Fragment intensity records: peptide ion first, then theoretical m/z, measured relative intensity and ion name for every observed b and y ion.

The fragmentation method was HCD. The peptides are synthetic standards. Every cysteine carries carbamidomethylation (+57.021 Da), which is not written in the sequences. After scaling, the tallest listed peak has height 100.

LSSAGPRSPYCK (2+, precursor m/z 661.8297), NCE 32
147.113 44 y1
201.123 34 b2
288.155 8 b3
307.143 100 y2
359.193 4 b4
416.214 3 b5
427.230 4 b9^2
454.226 6 y7^2
470.207 5 y3
482.737 18 y8^2
518.256 23 y9^2
561.772 64 y10^2
567.260 18 y4
588.777 5 b11^2
605.288 89 y11^2
654.292 9 y5
669.368 10 b7
756.400 18 b8
810.393 2 y6
853.453 3 b9
907.445 28 y7
964.467 53 y8
1016.516 78 b10
1035.504 25 y9
1122.536 42 y10
1176.547 27 b11
1209.568 27 y11

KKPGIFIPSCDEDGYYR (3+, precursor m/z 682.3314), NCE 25
129.102 7 b2^2
175.119 2 y1
257.197 7 b2
336.216 3 b6^2
338.182 2 y2
392.758 19 b7^2
441.284 3 b8^2
484.800 3 b9^2
501.246 3 y3
524.355 6 b5
539.201 5 y8^2
558.267 10 y4
564.815 4 b10^2
622.329 7 b11^2
631.243 100 y10^2
671.424 15 b6
673.294 10 y5
686.850 6 b12^2
687.785 7 y11^2
744.364 4 b13^2
784.508 39 b7
802.337 7 y6
894.898 9 y15^2
917.364 10 y7
935.938 1 b16^2
958.946 2 y16^2
968.593 1 b9
1077.394 8 y8
1164.426 7 y9
1261.479 34 y10

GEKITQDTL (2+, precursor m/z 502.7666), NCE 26
132.102 78 y1
187.071 29 b2
233.150 54 y2
315.166 17 b3
329.182 6 b6^2
348.177 10 y3
386.695 19 b7^2
428.250 44 b4
437.219 57 b8^2
476.235 16 y4
529.298 34 b5
577.283 15 y5
657.357 41 b6
690.367 5 y6
772.384 100 b7
818.462 31 y7
873.431 71 b8

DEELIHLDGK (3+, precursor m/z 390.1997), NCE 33
147.113 22 y1
204.134 100 y2
245.077 29 b2
285.156 63 y5^2
319.161 41 y3
341.698 31 y6^2
374.119 5 b3
398.240 10 y7^2
432.245 51 y4
462.761 3 y8^2
569.304 69 y5
682.388 22 y6
795.472 4 y7

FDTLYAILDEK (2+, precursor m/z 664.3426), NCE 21
147.113 3 y1
263.103 41 b2
276.155 9 y2
364.150 32 b3
391.182 21 y3
477.234 15 b4
504.266 21 y4
533.295 11 y9^2
617.350 21 y5
640.298 15 b5
688.388 53 y6
711.335 9 b6
824.419 10 b7
851.451 100 y7
937.503 6 b8
964.535 23 y8
1052.530 2 b9
1065.583 40 y9
1180.610 9 y10

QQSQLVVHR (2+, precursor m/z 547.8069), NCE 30
175.119 37 y1
257.124 17 b2
312.178 44 y2
344.156 10 b3
411.246 71 y3
419.748 17 y7^2
510.315 51 y4
623.399 49 y5
751.457 22 y6
838.489 100 y7
966.548 2 y8

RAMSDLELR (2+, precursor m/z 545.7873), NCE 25
175.119 18 y1
288.203 100 y2
458.731 2 b8^2
530.330 57 y4
561.245 61 b5
674.329 5 b6
732.389 2 y6
803.372 100 b7
863.429 2 y7
916.456 13 b8
934.466 11 y8